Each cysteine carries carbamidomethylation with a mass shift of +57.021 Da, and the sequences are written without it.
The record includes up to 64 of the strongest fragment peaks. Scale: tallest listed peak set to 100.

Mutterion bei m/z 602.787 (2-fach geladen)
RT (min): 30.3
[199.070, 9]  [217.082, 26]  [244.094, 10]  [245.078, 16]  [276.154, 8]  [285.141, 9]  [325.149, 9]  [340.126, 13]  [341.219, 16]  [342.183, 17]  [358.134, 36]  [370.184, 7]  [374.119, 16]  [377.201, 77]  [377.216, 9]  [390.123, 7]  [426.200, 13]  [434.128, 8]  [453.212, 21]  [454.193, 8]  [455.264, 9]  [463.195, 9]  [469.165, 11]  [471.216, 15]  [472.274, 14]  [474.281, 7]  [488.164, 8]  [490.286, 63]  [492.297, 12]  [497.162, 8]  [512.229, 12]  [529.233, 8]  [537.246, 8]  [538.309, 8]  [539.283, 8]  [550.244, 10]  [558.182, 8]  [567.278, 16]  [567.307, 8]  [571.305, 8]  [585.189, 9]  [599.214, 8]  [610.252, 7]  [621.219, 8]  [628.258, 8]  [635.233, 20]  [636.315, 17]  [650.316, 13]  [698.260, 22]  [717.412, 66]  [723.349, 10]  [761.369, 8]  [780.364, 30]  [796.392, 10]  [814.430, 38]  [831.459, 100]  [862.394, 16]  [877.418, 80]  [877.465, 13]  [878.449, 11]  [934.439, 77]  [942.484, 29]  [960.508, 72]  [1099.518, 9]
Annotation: 217.082 -> a2, 244.094 -> int EN, 245.078 -> b2, 276.154 -> y2, 340.126 -> int ENN-18, 341.219 -> int NLL, 358.134 -> int ENN, 374.119 -> b3, 377.201 -> y3, 455.264 -> int NNLL, 471.216 -> int ENNL, 472.274 -> y4-18, 488.164 -> b4, 490.286 -> y4, 585.189 -> b5-17, 698.260 -> b6-17, 717.412 -> y6, 814.430 -> y7-17, 831.459 -> y7, 942.484 -> y8-18, 960.508 -> y8
Suggested sequence: DEENNLLTEK
P(correct): 99%
PTMs: none
Calculated mass: 1203.5619 Da
Explained intensity: 52%
Bonds covered: 6 of 9
Neutral mass: 1203.559 Da
Residues whose order the peaks leave open: D1-E2, N5-L6, E9-K10

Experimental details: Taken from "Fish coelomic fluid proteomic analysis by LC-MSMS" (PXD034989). Proteolysis: trypsin. For these measurements the instrument was timsTOF Pro.